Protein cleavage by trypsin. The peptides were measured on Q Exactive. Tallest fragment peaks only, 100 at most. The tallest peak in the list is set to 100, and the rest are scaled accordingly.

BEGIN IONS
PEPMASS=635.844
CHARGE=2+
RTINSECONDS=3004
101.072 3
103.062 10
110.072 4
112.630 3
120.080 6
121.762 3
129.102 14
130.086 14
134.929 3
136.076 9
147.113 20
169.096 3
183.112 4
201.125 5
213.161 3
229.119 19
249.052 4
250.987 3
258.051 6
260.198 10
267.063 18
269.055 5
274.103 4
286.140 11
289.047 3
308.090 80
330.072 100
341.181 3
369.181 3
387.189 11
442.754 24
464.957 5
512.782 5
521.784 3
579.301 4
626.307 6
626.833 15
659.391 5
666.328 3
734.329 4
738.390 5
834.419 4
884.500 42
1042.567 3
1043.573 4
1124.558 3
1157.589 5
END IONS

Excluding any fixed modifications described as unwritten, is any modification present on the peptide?
None to report.

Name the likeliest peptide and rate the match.
1. LDGTPQHYVIK (confidence 99%)

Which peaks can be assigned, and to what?
y1 at 147.11, y2 at 260.20, y5 at 659.39, y7 at 884.50, y7^2 at 442.75, y9 at 1042.57, y9^2 at 521.78, y10 at 1157.59, y10^2 at 579.30, b2 at 229.12, b3 at 286.14, b4 at 387.19, y1-H2O at 129.10, y1-NH3 at 130.09, y9-H2O^2 at 512.78, b4-H2O at 369.18, a2 at 201.13, precursor-H2O^2 at 626.83, internal VI at 213.16, internal DGT at 274.10, internal PQHYVI at 738.39, imm. Q at 101.07, imm. H at 110.07, imm. Y at 136.08, y9+i at 1043.57

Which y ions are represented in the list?
y1, y2, y5, y7, y9 and y10.